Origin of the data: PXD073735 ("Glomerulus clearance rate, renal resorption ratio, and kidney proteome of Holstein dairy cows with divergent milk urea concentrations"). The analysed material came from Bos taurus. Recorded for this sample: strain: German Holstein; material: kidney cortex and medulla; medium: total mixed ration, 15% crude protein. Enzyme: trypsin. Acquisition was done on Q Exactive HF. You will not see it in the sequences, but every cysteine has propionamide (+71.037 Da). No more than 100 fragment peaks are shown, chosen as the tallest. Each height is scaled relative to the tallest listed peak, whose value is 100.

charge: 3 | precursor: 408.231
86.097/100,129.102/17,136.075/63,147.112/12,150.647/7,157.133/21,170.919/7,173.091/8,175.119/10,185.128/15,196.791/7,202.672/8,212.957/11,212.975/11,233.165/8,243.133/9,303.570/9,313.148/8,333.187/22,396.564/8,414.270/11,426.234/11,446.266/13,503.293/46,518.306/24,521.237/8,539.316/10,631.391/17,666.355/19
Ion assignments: 175.12 = y1 +R; 333.19 = y3 +AS; 503.29 = y5 +GL; 666.36 = y6 +Y; 173.09 = b2 +AT; 313.15 = b4-H2O; 426.23 = b5-H2O; 539.32 = b6-H2O; 157.13 = internal LA-CO; 185.13 = internal LA; 86.10 = L/I immonium; 136.08 = Y immonium
Best hit: ATGTLLYGLASR
Est. probability: 99%
Molecular formula: C54H91N15O17; Theoretical neutral mass: 1221.6717 Da; Intensity explained: 64%; Bonds covered: 5 of 11; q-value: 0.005; Source protein: Glutamine--tRNA ligase (QARS1, Q3MHH4); Organism: Bos taurus; Residues the ladder does not order: A1-T2, G3-L6, G8-L9, A10-S11